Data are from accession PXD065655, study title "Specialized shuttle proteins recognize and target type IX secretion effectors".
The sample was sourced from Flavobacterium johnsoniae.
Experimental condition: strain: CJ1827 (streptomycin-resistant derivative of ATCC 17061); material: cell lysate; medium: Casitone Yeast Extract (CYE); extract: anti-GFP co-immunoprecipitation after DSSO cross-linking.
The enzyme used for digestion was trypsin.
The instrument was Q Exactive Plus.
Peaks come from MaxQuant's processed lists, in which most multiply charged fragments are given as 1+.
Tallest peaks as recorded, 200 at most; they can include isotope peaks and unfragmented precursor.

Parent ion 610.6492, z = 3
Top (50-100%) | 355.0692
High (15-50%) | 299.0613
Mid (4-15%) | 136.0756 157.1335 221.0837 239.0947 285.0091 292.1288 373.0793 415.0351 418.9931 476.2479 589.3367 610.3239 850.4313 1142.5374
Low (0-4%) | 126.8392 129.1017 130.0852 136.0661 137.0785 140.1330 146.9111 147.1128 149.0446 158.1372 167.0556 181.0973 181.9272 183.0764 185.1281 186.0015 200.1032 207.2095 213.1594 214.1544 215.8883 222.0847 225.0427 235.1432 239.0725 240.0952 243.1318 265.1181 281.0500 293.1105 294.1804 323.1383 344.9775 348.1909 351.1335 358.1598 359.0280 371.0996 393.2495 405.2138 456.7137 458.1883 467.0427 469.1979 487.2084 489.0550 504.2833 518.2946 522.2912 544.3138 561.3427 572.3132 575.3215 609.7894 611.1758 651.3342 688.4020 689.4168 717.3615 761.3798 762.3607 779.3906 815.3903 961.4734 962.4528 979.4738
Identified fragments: 147.1128 y1 | 294.1804 y2 | 393.2495 y3 | 522.2912 y4 | 651.3342 y5 | 779.3906 y6 | 850.4313 y7 | 979.4738 y8 | 1142.5374 y9 | 185.1281 b2 | 348.1909 b3 | 476.2479 b4 | 589.3367 b5 | 688.4020 b6 | 129.1017 y1-H2O | 130.0852 y1-NH3 | 504.2833 y4-H2O | 761.3798 y6-H2O | 762.3607 y6-NH3 | 962.4528 y8-NH3 | 572.3132 b5-NH3 | 157.1335 a2 | 561.3427 a5 | 358.1598 int. EEV | 405.2138 int. IYQ | 458.1883 int. EAQE | 518.2946 int. IYQI | 136.0756 immonium Y | 137.0785 immonium Y 13C | 158.1372 a2 13C
Candidate sequences:
#1 AIYQIVYEAQEEVFK [moderate]
#2 AIYQLVYEAQEEVFK [very weak]
These differ only by I and L, which have the same mass.
Measured neutral mass: 1828.926 Da